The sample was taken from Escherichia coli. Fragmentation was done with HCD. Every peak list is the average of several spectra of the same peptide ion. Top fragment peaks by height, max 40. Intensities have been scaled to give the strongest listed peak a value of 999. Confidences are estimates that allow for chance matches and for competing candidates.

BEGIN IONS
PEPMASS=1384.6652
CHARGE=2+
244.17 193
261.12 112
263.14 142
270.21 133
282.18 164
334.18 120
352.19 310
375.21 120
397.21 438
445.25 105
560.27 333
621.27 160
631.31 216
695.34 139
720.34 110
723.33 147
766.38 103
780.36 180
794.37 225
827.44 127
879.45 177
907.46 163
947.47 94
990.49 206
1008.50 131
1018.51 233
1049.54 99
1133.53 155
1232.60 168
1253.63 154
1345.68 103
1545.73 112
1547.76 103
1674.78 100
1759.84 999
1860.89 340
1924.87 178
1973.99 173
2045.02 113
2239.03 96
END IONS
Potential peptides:
* YPLADYALTPDMAIVDAN(deam)LVMDMPK 90%
Formula: C124H194N26O39S3; Share of listed intensity explained: 41%; Protein: Bifunctional aldehyde-alcohol dehydrogenase AdhE (adhE, P0A9Q7); Location: 620-644; Taxon: Escherichia coli; Stretches of unproven order: Y1-P2, L3-A4, P10-L19, M21-D22, P24-K25
Peak annotations: 244.17 y2, 261.12 b2, 282.18 int. PLA, 375.21 y3, 397.21 int. PLAD, 445.25 b4, 560.27 b5, 621.27 y5, 631.31 int. PLADYA, 695.34 a6, 720.34 y6, 723.33 b6, 766.38 a7, 794.37 b7, 907.46 b8, 990.49 b9-H2O, 1008.50 b9